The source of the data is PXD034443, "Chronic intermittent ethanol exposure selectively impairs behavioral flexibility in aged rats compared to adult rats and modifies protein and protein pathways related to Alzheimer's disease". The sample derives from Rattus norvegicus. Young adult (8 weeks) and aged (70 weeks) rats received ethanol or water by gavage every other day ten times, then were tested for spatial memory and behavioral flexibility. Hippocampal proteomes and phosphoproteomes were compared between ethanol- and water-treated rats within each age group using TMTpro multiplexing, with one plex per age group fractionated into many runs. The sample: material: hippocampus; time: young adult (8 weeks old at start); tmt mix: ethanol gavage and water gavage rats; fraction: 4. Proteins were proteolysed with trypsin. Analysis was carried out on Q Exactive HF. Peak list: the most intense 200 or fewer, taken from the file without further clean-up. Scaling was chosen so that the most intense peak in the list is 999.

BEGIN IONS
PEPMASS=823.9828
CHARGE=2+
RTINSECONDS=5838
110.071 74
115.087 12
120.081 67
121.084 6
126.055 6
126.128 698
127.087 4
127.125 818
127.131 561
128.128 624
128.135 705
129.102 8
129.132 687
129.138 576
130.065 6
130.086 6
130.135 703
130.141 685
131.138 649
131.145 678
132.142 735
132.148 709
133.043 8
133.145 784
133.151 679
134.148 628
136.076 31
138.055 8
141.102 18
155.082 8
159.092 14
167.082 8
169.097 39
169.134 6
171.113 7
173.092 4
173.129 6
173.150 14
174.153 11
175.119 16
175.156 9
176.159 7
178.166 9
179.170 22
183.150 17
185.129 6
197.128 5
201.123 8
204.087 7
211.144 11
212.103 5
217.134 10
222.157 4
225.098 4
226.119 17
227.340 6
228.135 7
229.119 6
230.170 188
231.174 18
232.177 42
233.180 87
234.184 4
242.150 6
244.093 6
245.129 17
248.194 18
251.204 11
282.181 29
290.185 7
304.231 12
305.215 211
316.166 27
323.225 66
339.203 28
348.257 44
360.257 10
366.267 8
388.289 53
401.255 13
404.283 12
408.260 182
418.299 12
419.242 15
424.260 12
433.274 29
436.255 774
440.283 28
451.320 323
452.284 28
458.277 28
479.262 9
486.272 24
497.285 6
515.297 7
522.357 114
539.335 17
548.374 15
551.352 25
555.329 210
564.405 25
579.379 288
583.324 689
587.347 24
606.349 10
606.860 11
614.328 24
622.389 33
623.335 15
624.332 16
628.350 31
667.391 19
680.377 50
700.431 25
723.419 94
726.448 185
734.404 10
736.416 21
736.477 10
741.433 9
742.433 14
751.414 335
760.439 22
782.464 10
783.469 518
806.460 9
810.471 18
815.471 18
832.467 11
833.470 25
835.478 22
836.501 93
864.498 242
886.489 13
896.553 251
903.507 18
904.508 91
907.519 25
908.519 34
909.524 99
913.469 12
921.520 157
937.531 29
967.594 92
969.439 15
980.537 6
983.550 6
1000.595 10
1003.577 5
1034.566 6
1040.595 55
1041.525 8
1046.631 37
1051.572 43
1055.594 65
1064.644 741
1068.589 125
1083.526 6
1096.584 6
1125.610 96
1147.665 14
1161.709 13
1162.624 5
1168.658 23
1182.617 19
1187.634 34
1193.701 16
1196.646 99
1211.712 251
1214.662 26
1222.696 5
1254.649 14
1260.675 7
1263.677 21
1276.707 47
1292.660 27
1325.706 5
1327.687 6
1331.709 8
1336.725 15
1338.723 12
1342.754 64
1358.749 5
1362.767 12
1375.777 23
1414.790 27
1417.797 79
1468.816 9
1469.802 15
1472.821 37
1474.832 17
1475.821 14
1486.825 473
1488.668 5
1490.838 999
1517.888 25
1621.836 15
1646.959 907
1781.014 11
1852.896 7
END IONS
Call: [+304.2071]-MFPALGFGAK[+304.2071]
Conf.: 0.99
Could also be: none found
Formula: C66[13C]14H125N13[15N]4O17S
Intensity explained: 81%
Backbone bonds with an ion: 9 of 9
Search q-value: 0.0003
Neutral mass: 1645.951 Da
Peaks accounted for:
120.08 → imm(F)
121.08 → imm(F) 13C
126.13 → reporter ion
127.13 → reporter ion
127.13 → reporter ion
128.13 → reporter ion
128.14 → reporter ion
129.13 → reporter ion
129.14 → reporter ion
130.14 → reporter ion
130.14 → reporter ion
131.14 → reporter ion
131.15 → reporter ion
132.14 → reporter ion
132.15 → reporter ion
133.15 → reporter ion
133.15 → reporter ion
134.15 → reporter ion
141.10 → PA-28 internal
169.10 → PA internal
171.11 → LG internal
185.13 → AL internal
217.13 → FP-28 internal
242.15 → ALG internal
245.13 → FP internal
282.18 → PAL internal
305.22 → tag ion
316.17 → FPA internal
339.20 → PALG internal
408.26 → a1
436.26 → b1
451.32 → y1
486.27 → PALGF internal
522.36 → y2
555.33 → a2
579.38 → y3
583.32 → b2
680.38 → b3
723.42 → a4
726.45 → y4
751.41 → b4
783.47 → y5
815.47 → precursor-17^2+
836.50 → a5
864.50 → b5
896.55 → y6
903.51 → b6-18
921.52 → b6
967.59 → y7
1040.60 → a7
1064.64 → y8
1068.59 → b7
1125.61 → b8
1168.66 → a9
1196.65 → b9
1211.71 → y9
1646.96 → precursor